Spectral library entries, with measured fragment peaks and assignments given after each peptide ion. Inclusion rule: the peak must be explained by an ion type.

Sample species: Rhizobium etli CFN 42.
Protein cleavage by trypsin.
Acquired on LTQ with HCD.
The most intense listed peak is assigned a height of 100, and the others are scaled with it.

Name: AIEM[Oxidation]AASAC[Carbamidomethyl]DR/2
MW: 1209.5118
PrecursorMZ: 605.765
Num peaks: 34
157.134 81 a(2)
175.120 22 y(1)
185.129 38 b(2)
219.081 8 M[Oxidation]A internal
243.135 4 IE internal
259.076 29 EM[Oxidation]-H2O internal
277.086 22 EM[Oxidation] internal
290.119 5 M[Oxidation]AA internal
290.148 6 y(2)
314.172 19 b(3)
330.113 38 EM[Oxidation]A-H2O internal
348.125 8 EM[Oxidation]A internal
366.662 4 y(7)-H2O 2+
417.185 7 y(8)-CH4SO 2+
419.163 5 EM[Oxidation]AA internal
449.185 10 y(8) 2+
450.179 21 y(3)
461.208 12 b(4)
468.248 4 b(5)-CH4SO
504.253 4 a(5)
513.704 11 y(9) 2+
521.216 35 y(4)
532.243 8 b(5)
539.286 4 b(6)-CH4SO
573.766 24 prec-CH4SO 2+
608.248 100 y(5)
661.274 4 y(6)-H2O
679.286 92 y(6)
750.323 99 y(7)
833.359 23 y(8)-CH4SO
897.359 39 y(8)
962.404 36 y(9)-CH4SO
1008.394 11 y(9)-H2O
1026.402 49 y(9)
ID confidence: firm

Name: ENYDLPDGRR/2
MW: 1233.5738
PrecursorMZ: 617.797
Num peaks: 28
136.076 7 Imm-Y
158.093 5 y(1)-NH3
175.120 29 y(1)
226.083 8 b(2)-H2O
244.094 15 b(2)
279.099 6 YD internal
300.665 14 y(5) 2+
348.202 4 y(6)-H2O 2+
357.208 100 y(6) 2+
371.217 5 y(3)-NH3
388.243 38 y(3)
389.149 18 b(3)-H2O
496.255 7 y(8) 2+
504.173 19 b(4)-H2O
522.185 12 b(4)
553.273 20 y(9) 2+
582.314 16 y(5)-H2O
583.296 26 y(5)-NH3
600.327 7 y(5)
607.278 5 a(5)
608.791 55 prec-H2O 2+
635.268 7 b(5)
695.398 9 y(6)-H2O
696.383 7 y(6)-NH3
713.407 7 y(6)
811.410 7 y(7)-NH3
974.476 5 y(8)-NH3
1060.466 7 b(9)
ID confidence: firm